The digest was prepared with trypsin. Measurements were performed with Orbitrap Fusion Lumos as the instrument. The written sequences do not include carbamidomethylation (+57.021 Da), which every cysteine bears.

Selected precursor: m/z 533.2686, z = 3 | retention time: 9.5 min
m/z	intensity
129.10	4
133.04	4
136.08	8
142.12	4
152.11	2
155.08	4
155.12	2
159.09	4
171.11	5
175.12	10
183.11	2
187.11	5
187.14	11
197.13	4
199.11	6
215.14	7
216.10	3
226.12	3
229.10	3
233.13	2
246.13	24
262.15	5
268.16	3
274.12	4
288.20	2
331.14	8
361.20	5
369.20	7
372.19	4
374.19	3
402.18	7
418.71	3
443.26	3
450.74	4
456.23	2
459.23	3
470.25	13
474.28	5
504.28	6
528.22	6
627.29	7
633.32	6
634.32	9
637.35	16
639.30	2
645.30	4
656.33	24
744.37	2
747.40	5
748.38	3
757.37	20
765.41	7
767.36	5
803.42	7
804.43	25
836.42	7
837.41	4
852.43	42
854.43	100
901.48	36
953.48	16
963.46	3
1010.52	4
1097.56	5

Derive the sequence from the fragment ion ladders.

The neutral mass is 1596.784 Da for the 3+ precursor at m/z 533.2686.

Beginning at water plus a proton (19.018), read the y ions from the C-terminus:
y1 175.12: +156.10 = R
y3 369.20: +194.08 = possibly G + H (order not shown)
y4 470.25: +101.05 = T
y5 656.33: +186.08 = W
y6 757.37: +101.04 = T
y7 854.43: +97.06 = P
y? 1010.52: +156.09 = possibly R, or G + V (order not shown)
y? 1097.56: +87.04 = S
Spacing between the final y ion and MH+: 500.23 = a stretch of undetermined residues

b series, read from the N-terminus, beginning at a proton (1.007):
b2 274.12: +273.11 = possibly C(+57.02) + L/I, or S + W (order not shown)
b3 331.14: +57.02 = G
b4 402.18: +71.04 = A
b? 645.30: +243.12 = possibly D + K, or G + W, or R + S (order not shown)
b? 744.37: +99.07 = V

Across the two ladders, b 402.18 to the complement of y 1097.56: 99.06 = V
Across the two ladders, b 645.30 to the complement of y 1010.52: 57.02 = G

Putting the steps together: [gap 273.11]GAVSGVPTWT[gap 194.08]R. This is not a full sequence.

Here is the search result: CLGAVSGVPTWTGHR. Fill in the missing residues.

- C[Carbamidomethyl]L: calculated 273.115, observed 273.11
- GH: calculated 194.080, observed 194.08
Calculated mass 1596.783 Da; observed 1596.784 Da.

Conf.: confident, 99%
Interpreted peaks: 133.04 a1, 159.09 immonium W, 171.11 internal-LG, 175.12 y1, 187.11 internal-VS, 197.13 internal-VP, 199.11 internal-PT, 246.13 a2, 274.12 b2, 331.14 b3, 369.20 y3, 402.18 b4, 418.71 y7-18^2, 470.25 y4, 627.29 b7-18, 634.32 y12^2, 639.30 y5-17, 645.30 b7, 656.33 y5, 744.37 b8, 757.37 y6, 836.42 y7-18, 837.41 y7-17, 854.43 y7, 1010.52 y9, 1097.56 y10